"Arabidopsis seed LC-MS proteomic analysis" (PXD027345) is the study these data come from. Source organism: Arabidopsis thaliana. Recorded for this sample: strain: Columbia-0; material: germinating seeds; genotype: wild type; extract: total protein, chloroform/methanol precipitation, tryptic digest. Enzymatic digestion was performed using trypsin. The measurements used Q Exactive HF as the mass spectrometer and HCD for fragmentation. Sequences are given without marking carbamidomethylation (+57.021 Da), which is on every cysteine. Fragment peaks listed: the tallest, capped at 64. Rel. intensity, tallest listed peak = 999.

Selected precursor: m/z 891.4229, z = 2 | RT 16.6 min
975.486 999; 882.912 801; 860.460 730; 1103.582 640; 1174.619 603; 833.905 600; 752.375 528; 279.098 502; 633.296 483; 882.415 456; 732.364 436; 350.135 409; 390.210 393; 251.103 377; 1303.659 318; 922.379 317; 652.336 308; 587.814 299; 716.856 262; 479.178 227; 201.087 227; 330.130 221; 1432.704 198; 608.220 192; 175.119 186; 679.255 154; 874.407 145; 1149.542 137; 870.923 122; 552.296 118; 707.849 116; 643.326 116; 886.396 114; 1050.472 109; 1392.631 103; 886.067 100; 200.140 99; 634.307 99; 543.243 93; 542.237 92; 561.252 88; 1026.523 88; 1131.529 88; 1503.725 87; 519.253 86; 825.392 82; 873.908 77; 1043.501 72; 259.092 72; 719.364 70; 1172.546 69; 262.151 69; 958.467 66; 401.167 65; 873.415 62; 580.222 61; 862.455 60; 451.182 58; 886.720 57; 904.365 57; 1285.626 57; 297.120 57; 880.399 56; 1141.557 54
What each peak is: y1+ at 175.12 | y2+ at 262.15 | y4+ at 390.21 | y5+ at 519.25 | y6+ at 633.30 | y7+ at 732.36 | y8+ at 860.46 | y9+ at 975.49 | y10+ at 1103.58 | y10++ at 552.30 | y11+ at 1174.62 | y11++ at 587.81 | y12+ at 1303.66 | y12++ at 652.34 | y13+ at 1432.70 | y13++ at 716.86 | y14++ at 752.38 | y15++ at 833.91 | b2+ at 279.10 | b3+ at 350.14 | b4+ at 479.18 | b5+ at 608.22 | b6+ at 679.26 | b8+ at 922.38 | b9+ at 1050.47 | b10+ at 1149.54 | b12+ at 1392.63 | y9-NH3+ at 958.47 | y12-H2O++ at 643.33 | y13-H2O++ at 707.85 | y15-NH3++ at 825.39 | b8-H2O+ at 904.37 | b10-H2O+ at 1131.53 | a2+ at 251.10 | a4+ at 451.18 | a5+ at 580.22 | precursor-H2O++ at 882.42 | precursor-NH3++ at 882.91 | internal AK at 200.14 | internal AE at 201.09 | internal EE at 259.09 | internal AEE at 330.13 | internal AEEA at 401.17
Sequences that fit:
* DYAEEAKDKVNEGASR - firm
Modifications: none; Explained intensity: 88%; Bond coverage: 14 of 15; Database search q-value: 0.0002; Neutral mass: 1780.831 Da; Order not shown by the fragments: G13-A14